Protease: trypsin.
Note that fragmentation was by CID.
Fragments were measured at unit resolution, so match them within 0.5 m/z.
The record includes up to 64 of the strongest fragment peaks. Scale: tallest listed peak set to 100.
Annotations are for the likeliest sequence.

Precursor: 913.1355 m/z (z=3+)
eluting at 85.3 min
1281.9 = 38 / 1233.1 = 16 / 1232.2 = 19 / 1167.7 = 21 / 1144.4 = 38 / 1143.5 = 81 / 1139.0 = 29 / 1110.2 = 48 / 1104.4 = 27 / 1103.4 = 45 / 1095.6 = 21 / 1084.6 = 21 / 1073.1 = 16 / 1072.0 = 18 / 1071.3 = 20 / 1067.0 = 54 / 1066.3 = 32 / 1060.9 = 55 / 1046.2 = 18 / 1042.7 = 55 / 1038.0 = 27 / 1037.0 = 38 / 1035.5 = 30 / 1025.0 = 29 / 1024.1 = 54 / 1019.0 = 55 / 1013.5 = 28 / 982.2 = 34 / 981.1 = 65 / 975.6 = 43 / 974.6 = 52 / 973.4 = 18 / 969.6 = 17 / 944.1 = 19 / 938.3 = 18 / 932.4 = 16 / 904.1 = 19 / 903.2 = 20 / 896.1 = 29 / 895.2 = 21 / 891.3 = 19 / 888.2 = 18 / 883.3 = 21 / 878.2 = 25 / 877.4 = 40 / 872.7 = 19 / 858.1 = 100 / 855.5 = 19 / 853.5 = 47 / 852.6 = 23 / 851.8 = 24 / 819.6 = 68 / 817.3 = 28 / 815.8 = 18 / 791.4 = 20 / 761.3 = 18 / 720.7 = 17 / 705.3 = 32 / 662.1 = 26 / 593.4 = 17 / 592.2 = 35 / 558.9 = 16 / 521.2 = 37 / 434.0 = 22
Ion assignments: [(662.1, "y6+"), (1103.4, "y10+"), (761.3, "b13++"), (817.3, "b14++"), (1095.6, "b19++"), (1139.0, "b20++"), (1232.2, "b22++"), (1281.9, "b23++"), (1104.4, "y10+ iso1")]
Top candidate: RNDFQLIGIQDGYLSLLQDSGEVR selected as M+1 0.90
Mods: none | Chemical formula: C119H190N34O40 | Calculated monoisotopic mass: 2735.3879 Da | Explained intensity: 12%